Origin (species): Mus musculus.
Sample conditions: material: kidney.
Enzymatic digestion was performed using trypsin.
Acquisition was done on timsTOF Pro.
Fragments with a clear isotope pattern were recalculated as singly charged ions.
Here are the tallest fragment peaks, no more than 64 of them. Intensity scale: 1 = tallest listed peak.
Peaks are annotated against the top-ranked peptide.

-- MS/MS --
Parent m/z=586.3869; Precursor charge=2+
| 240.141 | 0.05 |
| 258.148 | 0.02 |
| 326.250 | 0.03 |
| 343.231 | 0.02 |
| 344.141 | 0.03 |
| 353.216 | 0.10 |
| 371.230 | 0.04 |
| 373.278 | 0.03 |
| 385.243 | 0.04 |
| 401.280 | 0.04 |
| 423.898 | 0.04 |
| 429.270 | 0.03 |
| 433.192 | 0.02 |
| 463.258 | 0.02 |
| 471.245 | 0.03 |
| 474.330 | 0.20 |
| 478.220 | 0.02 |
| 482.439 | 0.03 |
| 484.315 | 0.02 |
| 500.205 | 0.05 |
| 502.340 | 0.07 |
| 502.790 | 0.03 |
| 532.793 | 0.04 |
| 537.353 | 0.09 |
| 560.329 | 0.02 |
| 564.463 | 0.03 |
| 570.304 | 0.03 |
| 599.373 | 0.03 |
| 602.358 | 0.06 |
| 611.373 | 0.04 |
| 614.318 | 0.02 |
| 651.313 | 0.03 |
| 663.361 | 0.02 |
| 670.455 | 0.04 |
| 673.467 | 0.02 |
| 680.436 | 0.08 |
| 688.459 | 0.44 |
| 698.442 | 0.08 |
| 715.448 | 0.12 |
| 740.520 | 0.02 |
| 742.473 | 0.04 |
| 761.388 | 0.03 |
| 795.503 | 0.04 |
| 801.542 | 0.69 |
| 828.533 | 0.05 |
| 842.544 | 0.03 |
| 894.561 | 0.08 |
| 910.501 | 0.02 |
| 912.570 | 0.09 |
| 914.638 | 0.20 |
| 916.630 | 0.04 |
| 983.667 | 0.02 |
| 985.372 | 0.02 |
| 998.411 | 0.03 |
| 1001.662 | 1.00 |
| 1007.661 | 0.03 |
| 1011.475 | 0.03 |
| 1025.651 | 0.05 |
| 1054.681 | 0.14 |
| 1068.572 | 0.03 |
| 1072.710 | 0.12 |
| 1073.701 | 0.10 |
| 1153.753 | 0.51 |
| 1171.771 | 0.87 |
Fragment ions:
  258.148 b3
  353.216 b4-H2O
  371.230 b4
  373.278 y3
  385.243 internal ASLL
  401.280 y6 2+
  429.270 internal LK(+86.04)T
  474.330 y4
  484.315 b5
  670.455 y5-H2O
  680.436 b6-H2O
  688.459 y5
  698.442 b6
  801.542 y6
  894.561 b8-H2O
  912.570 b8
  914.638 y7
  983.667 y8-H2O
  1001.662 y8
  1007.661 b9-H2O
  1025.651 b9
  1054.681 y9-H2O
  1072.710 y9
  1171.771 precursor
Best hit: VASLLK(+86.04)TLLK (confidence 0.90)
PTMs: hydroxyisobutyrylation on K6 | Monoisotopic mass: 1170.7588 Da | Mass error: +0.4 ppm | Matched intensity: 69% | Neutral mass: 1170.759 Da